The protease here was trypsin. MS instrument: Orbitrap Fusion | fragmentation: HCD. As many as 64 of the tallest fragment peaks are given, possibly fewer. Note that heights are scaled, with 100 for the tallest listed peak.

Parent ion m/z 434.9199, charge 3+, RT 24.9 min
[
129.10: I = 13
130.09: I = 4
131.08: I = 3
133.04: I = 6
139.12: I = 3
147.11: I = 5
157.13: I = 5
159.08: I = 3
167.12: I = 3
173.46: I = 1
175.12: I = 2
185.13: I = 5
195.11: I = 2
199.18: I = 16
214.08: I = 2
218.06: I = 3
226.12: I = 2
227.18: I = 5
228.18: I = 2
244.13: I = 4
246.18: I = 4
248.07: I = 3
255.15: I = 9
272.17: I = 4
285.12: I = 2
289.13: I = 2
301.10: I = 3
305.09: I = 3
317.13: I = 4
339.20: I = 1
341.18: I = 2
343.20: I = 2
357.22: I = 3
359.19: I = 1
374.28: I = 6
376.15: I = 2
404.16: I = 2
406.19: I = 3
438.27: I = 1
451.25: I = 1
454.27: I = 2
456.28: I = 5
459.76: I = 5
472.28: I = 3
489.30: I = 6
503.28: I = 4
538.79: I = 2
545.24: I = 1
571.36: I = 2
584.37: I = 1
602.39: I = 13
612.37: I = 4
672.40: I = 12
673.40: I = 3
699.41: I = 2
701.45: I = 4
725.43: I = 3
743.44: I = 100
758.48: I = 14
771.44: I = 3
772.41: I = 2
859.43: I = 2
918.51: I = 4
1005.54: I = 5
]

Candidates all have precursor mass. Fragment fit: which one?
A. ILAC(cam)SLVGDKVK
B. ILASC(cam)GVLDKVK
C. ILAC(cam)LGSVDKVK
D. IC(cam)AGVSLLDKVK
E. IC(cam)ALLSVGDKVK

ILASC(cam)GVLDKVK, labeled B. Ion matches (b and y): 9 for A, 13 for B, 8 for C, 5 for D and 4 for E.

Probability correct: 99%
Assigned peaks:
y1-H2O 129.10
y1-NH3 130.09
imm(C(cam)) 133.04
y1 147.11
a2 199.18
b2 227.18
y2 246.18
int(SC(cam)G) 305.09
int(C(cam)GV) 317.13
int(DKV) 343.20
int(LDK) 357.22
y3 374.28
int(SC(cam)GV) 404.16
y8-NH3++ 451.25
int(VLDK) 456.28
y8++ 459.76
y4 489.30
y9++ 503.28
y10++ 538.79
y5 602.39
y6 701.45
y7 758.48
y8 918.51
y9 1005.54